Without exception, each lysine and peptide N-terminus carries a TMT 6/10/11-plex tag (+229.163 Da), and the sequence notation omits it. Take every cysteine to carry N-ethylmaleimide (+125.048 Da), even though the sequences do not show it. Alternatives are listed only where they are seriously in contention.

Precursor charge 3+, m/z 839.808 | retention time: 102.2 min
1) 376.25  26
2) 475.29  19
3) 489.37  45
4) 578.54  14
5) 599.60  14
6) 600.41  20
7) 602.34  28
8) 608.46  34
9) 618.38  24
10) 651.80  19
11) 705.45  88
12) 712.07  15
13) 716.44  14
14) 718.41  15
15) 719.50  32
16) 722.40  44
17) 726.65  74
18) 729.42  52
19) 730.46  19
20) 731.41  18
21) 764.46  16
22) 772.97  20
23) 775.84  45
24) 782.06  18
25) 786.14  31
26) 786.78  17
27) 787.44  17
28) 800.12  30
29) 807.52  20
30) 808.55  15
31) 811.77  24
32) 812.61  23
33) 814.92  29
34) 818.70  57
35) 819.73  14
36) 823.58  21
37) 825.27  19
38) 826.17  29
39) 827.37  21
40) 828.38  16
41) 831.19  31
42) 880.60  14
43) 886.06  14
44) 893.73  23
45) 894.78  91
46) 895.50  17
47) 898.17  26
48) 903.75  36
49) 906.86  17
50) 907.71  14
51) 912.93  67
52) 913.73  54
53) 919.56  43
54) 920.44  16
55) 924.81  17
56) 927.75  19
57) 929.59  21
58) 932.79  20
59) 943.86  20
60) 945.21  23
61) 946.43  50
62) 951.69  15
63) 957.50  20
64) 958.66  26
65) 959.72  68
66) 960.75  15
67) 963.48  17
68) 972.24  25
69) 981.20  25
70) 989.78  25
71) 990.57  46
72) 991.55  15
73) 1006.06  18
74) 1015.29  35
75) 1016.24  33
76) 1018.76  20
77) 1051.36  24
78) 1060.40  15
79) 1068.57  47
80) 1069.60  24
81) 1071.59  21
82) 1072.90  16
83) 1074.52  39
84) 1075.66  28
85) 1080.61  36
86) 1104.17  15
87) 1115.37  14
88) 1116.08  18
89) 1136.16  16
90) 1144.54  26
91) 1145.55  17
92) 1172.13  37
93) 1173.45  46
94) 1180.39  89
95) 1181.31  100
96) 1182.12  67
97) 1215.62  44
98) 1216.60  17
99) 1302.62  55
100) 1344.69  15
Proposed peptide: QMLETLELKEDEIAQLR - 99%
Formula: C104[13C]8H191N25[15N]2O35S | Explained intensity: 17% | Bonds covered: 8 of 16 | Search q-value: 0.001 | Stretches of unproven order: E4-E7, L8-K9, E10-D11, I13-L16
Peak annotations: b12^2 at 959.72; y6 at 729.42; b2 at 489.37; y10^2 at 722.40; b7 at 1074.52; b16^2 at 1172.13; y16^2 at 1080.61; y15^2 at 1015.29; b3 at 602.34; b7 M+1 at 1075.66; y14^2 at 958.66; b9^2 at 772.97; y5 at 600.41; y6 M+1 at 730.46

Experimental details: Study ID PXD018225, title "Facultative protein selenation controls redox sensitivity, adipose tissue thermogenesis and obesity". Sample organism: Mus musculus. The proteins were cleaved with trypsin. The spectra come from LTQ Orbitrap Velos, and fragmentation was by CID. MS2 resolution: low (0.5 m/z tolerance).